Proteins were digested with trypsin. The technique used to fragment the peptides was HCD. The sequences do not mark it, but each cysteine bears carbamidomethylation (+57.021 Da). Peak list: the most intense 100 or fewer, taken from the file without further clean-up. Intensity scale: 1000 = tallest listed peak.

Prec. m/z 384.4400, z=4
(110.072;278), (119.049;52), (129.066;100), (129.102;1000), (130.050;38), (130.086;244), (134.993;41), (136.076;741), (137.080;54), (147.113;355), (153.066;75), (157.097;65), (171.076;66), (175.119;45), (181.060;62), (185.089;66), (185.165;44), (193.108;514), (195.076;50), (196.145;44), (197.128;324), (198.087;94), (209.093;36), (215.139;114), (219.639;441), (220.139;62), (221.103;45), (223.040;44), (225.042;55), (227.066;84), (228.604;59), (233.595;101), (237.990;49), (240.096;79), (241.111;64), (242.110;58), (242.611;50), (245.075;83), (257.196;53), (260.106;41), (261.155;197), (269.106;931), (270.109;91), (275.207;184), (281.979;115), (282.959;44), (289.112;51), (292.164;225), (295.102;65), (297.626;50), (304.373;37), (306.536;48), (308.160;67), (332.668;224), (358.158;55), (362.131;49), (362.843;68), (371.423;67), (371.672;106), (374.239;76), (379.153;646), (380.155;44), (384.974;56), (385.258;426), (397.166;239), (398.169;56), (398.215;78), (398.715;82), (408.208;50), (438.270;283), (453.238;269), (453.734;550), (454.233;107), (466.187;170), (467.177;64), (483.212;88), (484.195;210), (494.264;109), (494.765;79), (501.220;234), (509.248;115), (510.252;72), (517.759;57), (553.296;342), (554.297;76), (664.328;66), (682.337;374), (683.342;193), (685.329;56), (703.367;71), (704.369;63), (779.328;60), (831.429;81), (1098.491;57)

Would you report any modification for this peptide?
Yes, the following: deamidation on N9.

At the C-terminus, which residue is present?
K = lysine.

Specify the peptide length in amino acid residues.
Residue count: 12.

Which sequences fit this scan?
HMQSQQLEN[Deamidated]YKK 99%

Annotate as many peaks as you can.
129.102: y1-H2O
269.106: b2
136.076: immonium Y
379.153: b3-H2O
453.734: y7-NH3(2+)
219.639: y3(2+)
682.337: y5
147.113: y1
553.296: y4
438.270: y3
110.072: immonium H
453.238: y7-H2O(2+)
130.086: y1-NH3
397.166: b3
292.164: YK internal
332.668: y5-H2O(2+)
484.195: b4
683.342: y5 13C
275.207: y2
466.187: b4-H2O
454.233: y7-NH3(2+) 13C
233.595: b4-H2O(2+)
270.109: b2 13C
483.212: b8-NH3(2+)
227.066: EN[Deamidated]-H2O internal
245.075: EN[Deamidated] internal
398.215: y6(2+)
554.297: y4 13C
664.328: y5-H2O
241.111: a2
220.139: y3(2+) 13C
517.759: y8-NH3(2+)
398.169: b3 13C
358.158: LEN[Deamidated] internal
137.080: immonium Y 13C
257.196: y2-H2O
297.626: b5-H2O(2+)
380.155: b3-H2O 13C
260.106: MQ internal